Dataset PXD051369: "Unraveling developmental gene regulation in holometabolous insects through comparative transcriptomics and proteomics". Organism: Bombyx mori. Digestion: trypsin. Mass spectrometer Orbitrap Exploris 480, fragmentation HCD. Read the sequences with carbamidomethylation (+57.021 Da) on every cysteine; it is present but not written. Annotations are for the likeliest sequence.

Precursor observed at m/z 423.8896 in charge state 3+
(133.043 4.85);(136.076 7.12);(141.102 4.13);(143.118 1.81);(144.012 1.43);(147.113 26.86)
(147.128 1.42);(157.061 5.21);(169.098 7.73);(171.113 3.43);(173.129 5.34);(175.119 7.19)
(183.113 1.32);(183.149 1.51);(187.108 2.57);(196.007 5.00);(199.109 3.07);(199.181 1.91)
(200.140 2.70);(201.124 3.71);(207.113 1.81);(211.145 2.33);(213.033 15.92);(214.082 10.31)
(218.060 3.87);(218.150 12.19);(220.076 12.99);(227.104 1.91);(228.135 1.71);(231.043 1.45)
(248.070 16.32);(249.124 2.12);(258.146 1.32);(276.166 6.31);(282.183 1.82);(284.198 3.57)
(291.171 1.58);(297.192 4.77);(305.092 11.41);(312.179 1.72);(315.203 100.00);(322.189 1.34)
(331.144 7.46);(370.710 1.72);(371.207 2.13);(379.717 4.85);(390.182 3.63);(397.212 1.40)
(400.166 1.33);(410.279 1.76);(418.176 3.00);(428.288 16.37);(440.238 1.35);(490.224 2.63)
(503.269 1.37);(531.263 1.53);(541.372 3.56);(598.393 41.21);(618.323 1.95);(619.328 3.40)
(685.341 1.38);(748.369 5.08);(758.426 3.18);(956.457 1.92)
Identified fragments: 175.119 is y1 +R, 312.179 is y2 +H, 440.238 is y3 +Q, 956.457 is y8, 201.124 is b2 +LS, 183.113 is b2-H2O, 173.129 is a2
Best hit: LSLDSSNLQHR - strong
Chemical formula: C52H88N18O19
Monoisotopic mass: 1268.6473 Da
Cleavages seen: 5 of 10
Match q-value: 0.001
Likely also present: SCGLLPAK [z=2] - 147.113 is y1, 218.150 is y2, 248.070 is b2, 305.092 is b3, 315.203 is y3, 418.176 is b4, 428.288 is y4, 531.263 is b5, 541.372 is y5, 598.393 is y6, 758.426 is y7